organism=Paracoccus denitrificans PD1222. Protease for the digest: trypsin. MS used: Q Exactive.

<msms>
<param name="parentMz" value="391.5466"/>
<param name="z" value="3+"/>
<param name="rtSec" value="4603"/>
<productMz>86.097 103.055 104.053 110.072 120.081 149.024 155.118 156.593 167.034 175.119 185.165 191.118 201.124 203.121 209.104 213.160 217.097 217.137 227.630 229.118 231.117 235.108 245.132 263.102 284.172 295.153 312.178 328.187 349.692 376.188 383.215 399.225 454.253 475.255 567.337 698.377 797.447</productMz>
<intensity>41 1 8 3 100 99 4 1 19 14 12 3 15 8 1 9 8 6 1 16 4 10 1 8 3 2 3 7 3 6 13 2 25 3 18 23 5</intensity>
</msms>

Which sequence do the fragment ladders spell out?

The neutral mass calculated from the precursor m/z 391.5466 and charge 3+ is 1171.618 Da.

y series, C-terminal residue first, counted from water plus a proton (19.018):
y1 175.119: +156.101 = R
y2 312.178: +137.059 = H
y3 383.215: +71.037 = A
y4 454.253: +71.038 = A
y5 567.337: +113.084 = L/I
y6 698.377: +131.040 = M
y7 797.447: +99.070 = V
Delta mass, final y ion to intact peptide (MH+): 375.18 = a gap, not read here

Start at 1.007 (a proton) and follow the b series from the N-terminus:
b2 263.102: +262.095 = tentatively D + F, or M + M, order unknown
b3 376.188: +113.086 = L/I
b4 475.255: +99.067 = V

These steps get as far as <gap 262.095>LVMLAAHR, leaving the gaps open. L stands for leucine or isoleucine, which have the same mass.

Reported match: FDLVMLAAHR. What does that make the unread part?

262.095 = FD (calculated 262.095)
The peptide's calculated mass is 1171.617 Da.

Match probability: 99%
Annotation:
L/I immonium 86.10
M immonium 104.05
H immonium 110.07
F immonium 120.08
y2^2 156.59
y1 175.12
int(LV-CO) 185.17
int(DL-CO) 201.12
int(VM-CO) 203.12
int(AH) 209.10
int(LV) 213.16
int(ML-CO) 217.14
y4^2 227.63
int(DL) 229.12
int(VM) 231.12
a2 235.11
int(ML) 245.13
b2 263.10
y5^2 284.17
y2-NH3 295.15
y2 312.18
int(DLV) 328.19
y6^2 349.69
b3 376.19
y3 383.22
y7^2 399.23
y4 454.25
b4 475.26
y5 567.34
y6 698.38
y7 797.45